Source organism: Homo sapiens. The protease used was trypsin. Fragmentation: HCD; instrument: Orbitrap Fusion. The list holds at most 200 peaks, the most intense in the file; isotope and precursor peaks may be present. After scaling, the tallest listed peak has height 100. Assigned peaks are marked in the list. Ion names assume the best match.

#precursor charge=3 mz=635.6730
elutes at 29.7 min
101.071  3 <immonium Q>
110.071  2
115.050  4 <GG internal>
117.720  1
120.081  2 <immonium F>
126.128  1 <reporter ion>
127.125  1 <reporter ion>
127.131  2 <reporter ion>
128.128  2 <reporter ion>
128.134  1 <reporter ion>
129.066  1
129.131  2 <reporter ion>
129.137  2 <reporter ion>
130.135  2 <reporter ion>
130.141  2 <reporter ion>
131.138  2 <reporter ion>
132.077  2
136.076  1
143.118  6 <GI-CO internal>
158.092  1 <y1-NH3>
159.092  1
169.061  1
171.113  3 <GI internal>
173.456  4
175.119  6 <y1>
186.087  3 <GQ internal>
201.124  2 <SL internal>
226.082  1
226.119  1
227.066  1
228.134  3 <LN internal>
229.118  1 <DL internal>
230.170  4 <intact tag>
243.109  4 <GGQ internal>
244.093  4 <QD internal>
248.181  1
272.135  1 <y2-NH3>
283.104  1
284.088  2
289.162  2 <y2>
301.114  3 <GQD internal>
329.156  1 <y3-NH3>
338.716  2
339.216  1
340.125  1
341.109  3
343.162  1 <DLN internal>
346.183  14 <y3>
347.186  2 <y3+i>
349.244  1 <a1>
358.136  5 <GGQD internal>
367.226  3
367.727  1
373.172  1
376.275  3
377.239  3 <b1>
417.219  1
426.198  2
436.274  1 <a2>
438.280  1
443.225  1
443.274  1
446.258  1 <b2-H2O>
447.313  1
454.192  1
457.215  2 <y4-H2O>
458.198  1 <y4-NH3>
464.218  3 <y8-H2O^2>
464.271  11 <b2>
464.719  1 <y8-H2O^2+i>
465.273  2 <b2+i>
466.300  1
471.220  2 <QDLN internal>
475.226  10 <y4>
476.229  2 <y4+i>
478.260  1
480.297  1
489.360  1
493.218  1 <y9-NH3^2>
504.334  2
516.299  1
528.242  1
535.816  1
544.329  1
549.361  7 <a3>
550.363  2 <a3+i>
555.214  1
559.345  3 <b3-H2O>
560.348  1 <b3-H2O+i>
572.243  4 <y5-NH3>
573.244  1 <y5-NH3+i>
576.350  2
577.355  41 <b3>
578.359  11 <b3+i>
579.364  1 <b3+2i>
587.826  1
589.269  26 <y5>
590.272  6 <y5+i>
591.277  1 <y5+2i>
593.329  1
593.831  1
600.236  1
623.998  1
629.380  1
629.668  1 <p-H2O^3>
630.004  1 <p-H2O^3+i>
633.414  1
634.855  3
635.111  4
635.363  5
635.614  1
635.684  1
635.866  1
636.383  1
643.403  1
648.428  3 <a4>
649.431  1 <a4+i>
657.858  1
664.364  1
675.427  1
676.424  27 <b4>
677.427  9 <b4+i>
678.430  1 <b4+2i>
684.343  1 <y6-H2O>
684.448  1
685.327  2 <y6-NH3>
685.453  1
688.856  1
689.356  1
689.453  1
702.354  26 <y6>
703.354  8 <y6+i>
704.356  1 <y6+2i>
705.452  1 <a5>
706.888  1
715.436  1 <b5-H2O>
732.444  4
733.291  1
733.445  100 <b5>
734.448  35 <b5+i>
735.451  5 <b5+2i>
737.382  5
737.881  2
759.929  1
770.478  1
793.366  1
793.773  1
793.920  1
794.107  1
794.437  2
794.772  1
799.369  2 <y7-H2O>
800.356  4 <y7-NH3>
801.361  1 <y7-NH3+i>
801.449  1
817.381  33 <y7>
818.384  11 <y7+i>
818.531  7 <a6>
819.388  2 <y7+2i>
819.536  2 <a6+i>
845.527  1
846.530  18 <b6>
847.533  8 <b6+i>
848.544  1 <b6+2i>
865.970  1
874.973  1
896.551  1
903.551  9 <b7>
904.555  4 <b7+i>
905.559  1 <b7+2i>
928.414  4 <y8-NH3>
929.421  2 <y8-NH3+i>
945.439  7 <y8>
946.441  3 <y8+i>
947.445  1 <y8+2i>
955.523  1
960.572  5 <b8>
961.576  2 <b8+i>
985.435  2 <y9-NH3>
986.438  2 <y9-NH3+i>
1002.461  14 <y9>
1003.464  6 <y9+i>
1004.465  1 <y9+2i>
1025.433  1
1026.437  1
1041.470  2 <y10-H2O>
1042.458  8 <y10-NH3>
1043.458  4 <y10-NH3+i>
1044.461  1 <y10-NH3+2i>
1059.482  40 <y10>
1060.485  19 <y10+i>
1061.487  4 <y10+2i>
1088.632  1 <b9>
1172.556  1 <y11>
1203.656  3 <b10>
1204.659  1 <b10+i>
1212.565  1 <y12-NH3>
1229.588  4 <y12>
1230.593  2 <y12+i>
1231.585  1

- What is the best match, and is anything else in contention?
  [+229.1629]-FSLVGIGGQDLNEGNR, very strong, 99%